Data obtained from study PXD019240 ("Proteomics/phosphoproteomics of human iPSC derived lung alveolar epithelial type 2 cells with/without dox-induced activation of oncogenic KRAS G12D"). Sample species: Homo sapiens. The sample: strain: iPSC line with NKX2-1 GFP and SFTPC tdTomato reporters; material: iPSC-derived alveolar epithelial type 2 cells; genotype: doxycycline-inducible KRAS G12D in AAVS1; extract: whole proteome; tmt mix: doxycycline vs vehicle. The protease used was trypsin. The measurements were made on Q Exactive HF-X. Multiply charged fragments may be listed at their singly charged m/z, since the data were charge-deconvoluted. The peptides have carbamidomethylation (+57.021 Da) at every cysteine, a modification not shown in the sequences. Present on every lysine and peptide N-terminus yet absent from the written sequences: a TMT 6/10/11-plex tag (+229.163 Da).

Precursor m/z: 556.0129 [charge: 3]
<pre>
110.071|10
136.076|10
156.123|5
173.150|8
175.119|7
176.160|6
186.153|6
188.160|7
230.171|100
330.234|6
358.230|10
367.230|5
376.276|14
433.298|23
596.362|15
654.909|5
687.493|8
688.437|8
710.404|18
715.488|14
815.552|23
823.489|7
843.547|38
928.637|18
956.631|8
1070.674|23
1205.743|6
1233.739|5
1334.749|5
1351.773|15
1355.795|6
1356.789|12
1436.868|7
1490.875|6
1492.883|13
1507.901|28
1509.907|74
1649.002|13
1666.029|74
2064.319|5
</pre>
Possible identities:
1. QKQINYGK (confidence 99%)
Mods: only the fixed ones
Molecular formula: C67[13C]12H131N16[15N]3O19
Calculated mass: 1665.0182 Da
Matched intensity: 63%
Bonds covered: 7 of 7
Protein match: Histone RNA hairpin-binding protein (SLBP, Q14493)
Location: 139-146
Precursor neutral mass: 1665.017 Da
Stretches of unproven order: none
Peak labels: 376.276 [y1 +K] | 433.298 [y2 +G] | 596.362 [y3 +Y] | 710.404 [y4 +N] | 823.489 [y5 +I] | 654.909 [y7++ +KQ] | 358.230 [b1 +Q] | 715.488 [b2 +K] | 843.547 [b3 +Q] | 956.631 [b4 +I] | 1070.674 [b5 +N] | 1233.739 [b6 +Y] | 330.234 [a1] | 687.493 [a2] | 815.552 [a3] | 928.637 [a4] | 1205.743 [a6] | 1666.029 [p] | 136.076 [immonium Y] | 230.171 [cleaved tag]